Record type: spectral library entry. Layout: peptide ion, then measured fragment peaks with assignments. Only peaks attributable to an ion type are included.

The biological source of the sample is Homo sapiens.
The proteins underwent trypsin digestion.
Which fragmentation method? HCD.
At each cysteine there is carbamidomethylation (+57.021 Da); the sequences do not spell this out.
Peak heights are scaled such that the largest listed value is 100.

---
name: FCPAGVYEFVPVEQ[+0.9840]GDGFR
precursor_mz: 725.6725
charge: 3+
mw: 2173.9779
mz: [102.056, 120.082, 136.077, 169.099, 169.135, 175.120, 197.130, 226.120, 229.120, 265.120, 280.112, 293.115, 308.108, 325.188, 326.170, 329.131, 379.211, 476.201, 488.254, 503.238, 551.261, 604.296, 617.298, 632.290, 680.304, 791.337, 795.357, 809.346, 896.401, 906.384, 908.416, 924.396, 988.445, 1005.469, 1071.471, 1104.535]
y: [8, 95, 17, 3, 27, 7, 17, 6, 2, 2, 3, 15, 14, 9, 7, 2, 30, 2, 5, 35, 13, 3, 8, 21, 13, 4, 9, 29, 2, 2, 10, 26, 2, 100, 8, 3]
assignment: ["E immonium", "F immonium", "Y immonium", "int PA", "int VP-CO", "y_1", "int VP", "int PAG", "int VE", "int YE-CO", "a_2", "int YE", "b_2", "int PAGV", "int PVE", "int CPA", "y_3", "b_4", "int PAGVY", "y_9^2", "y_5", "a_6", "y_11-H2O^2", "b_6", "y_6", "y_7-H2O", "b_7", "y_7", "a_8", "b_8-H2O", "y_8", "b_8", "y_9-NH3", "y_9", "b_9", "y_10"]
Confidence: 99%